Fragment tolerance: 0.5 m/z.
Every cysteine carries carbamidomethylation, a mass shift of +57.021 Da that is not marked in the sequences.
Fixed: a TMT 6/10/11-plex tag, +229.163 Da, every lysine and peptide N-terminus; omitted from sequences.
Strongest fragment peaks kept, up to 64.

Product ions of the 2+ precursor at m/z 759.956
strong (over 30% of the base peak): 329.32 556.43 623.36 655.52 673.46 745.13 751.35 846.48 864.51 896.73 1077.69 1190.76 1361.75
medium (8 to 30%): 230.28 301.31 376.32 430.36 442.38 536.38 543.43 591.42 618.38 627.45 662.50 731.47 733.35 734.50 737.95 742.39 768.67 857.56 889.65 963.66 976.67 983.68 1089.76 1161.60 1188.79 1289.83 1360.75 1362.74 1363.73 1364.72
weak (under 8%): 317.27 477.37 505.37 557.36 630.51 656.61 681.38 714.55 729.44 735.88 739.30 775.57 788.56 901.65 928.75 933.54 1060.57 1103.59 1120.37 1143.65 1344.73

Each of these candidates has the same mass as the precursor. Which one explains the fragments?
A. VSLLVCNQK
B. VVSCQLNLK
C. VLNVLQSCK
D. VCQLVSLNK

Choose C, VLNVLQSCK. b and y ions matched: 7 for A, 4 for B, 16 for C and 4 for D.

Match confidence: 99%
Assigned peaks: a1 = 301.31, b1 = 329.32, y1 = 376.32, b2 = 442.38, y2 = 536.38, b3 = 556.43, b3+i = 557.36, y3 = 623.36, b4 = 655.52, b4+i = 656.61, y4-NH3 = 734.50, b5 = 768.67, y5 = 864.51, b6 = 896.73, y6 = 963.66, b7 = 983.68, y7-NH3 = 1060.57, y7 = 1077.69, b8 = 1143.65, y8 = 1190.76